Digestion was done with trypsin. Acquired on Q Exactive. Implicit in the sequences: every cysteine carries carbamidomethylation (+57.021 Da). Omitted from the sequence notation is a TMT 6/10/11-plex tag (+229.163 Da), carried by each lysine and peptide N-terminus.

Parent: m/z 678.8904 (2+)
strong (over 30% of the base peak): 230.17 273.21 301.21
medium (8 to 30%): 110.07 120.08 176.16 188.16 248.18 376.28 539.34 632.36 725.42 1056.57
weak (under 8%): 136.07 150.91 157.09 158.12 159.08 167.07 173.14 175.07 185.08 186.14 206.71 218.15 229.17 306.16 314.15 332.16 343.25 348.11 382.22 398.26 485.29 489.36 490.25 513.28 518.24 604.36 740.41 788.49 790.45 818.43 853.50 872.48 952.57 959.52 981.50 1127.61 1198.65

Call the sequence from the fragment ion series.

The precursor has m/z 678.8904 and charge 2+, which gives a neutral mass of 1355.766 Da.

Reading the y ions from the C-terminus, with water plus a proton (19.018) as the start:
y1 376.28: +357.26 = K(+229.16)
y2 539.34: +163.06 = Y
y3 725.42: +186.08 = W
y4 872.48: +147.06 = F
y5 959.52: +87.04 = S
y6 1056.57: +97.05 = P
Gap from the last y ion to MH+: 300.20 = A with the terminal +229.16

Series: b; read from: N-terminus; start: a proton (1.007):
b1 301.21: +300.20 = A with the terminal +229.16
b2 398.26: +97.05 = P
b3 485.29: +87.03 = S
b4 632.36: +147.07 = F
b5 818.43: +186.07 = W
b6 981.50: +163.07 = Y
From the final b ion to the full peptide (MH+, water subtracted): 357.26 = K(+229.16)

The sequence assigned to this spectrum is APSFWYK, and its computed mass is 1355.764 Da.

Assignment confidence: 0.99
Labelled peaks:
| m/z | ion |
|---|---|
| 230.17 | intact tag |
| 273.21 | a1 |
| 301.21 | b1 |
| 376.28 | y1 |
| 539.34 | y2 |
| 1056.57 | y6 |
| 725.42 | y3 |
| 632.36 | b4 |
| 120.08 | imm(F) |
| 314.15 | int PSF-18 |
| 604.36 | a4 |
| 872.48 | y4 |
| 485.29 | b3 |
| 790.45 | a5 |
| 332.16 | int PSF |
| 818.43 | b5 |
| 959.52 | y5 |
| 981.50 | b6 |
| 518.24 | int PSFW |
| 398.26 | b2 |